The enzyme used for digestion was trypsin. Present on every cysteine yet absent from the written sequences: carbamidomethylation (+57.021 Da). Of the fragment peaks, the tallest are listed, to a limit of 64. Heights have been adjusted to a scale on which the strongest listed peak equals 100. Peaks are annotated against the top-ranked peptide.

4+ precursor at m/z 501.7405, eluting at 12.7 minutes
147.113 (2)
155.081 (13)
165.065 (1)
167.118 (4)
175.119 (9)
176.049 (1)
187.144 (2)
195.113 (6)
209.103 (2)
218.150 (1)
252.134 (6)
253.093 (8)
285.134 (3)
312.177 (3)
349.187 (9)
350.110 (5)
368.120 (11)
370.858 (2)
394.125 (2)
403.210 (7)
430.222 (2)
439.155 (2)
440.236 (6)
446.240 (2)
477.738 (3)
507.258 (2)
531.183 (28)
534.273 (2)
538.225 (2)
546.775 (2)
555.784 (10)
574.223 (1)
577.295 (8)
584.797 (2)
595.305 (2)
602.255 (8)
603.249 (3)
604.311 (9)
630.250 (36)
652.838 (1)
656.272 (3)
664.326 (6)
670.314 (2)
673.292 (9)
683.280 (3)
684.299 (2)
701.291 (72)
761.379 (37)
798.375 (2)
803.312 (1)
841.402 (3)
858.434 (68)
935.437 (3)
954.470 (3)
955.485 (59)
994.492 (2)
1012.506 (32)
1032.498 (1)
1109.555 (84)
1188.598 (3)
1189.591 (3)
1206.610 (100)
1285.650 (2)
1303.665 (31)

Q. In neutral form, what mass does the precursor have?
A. The neutral mass is 2002.933 Da, from (m/z − 1.00728) × 4.

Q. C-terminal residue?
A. Arginine, i.e. R.

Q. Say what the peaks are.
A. 175.12 -> y1 +R, 312.18 -> y2 +H, 440.24 -> y3 +Q, 577.30 -> y4 +H, 664.33 -> y5 +S, 761.38 -> y6 +P, 858.43 -> y7 +P, 955.49 -> y8 +P, 1012.51 -> y9 +G, 1109.56 -> y10 +P, 1206.61 -> y11 +P, 1303.67 -> y12 +P, 253.09 -> b2 +HD, 368.12 -> b3 +D, 531.18 -> b4 +Y, 630.25 -> b5 +V, 701.29 -> b6 +A, 841.40 -> y7-NH3, 994.49 -> y9-H2O, 546.78 -> y10-NH3^2, 1188.60 -> y11-H2O, 1189.59 -> y11-NH3, 1285.65 -> y12-H2O, 350.11 -> b3-H2O, 683.28 -> b6-H2O, 602.26 -> a5, 673.29 -> a6, 155.08 -> internal-PG, 167.12 -> internal-PP-CO, 195.11 -> internal-PP, 252.13 -> internal-PPG, 349.19 -> internal-PPPG, 394.13 -> internal-DDY, 446.24 -> internal-PPPGP

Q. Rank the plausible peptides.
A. HDDYVAPPPGPPPSHQHR (99%)

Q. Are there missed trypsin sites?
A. None present.

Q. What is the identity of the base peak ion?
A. The ion y11 gives the peak at m/z 1206.610; it corresponds to the last 11 residues (PPGPPPSHQHR), charge 1+.

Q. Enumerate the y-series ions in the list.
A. y1, y2, y3, y4, y5, y6, y7, y8, y9, y10, y11 and y12.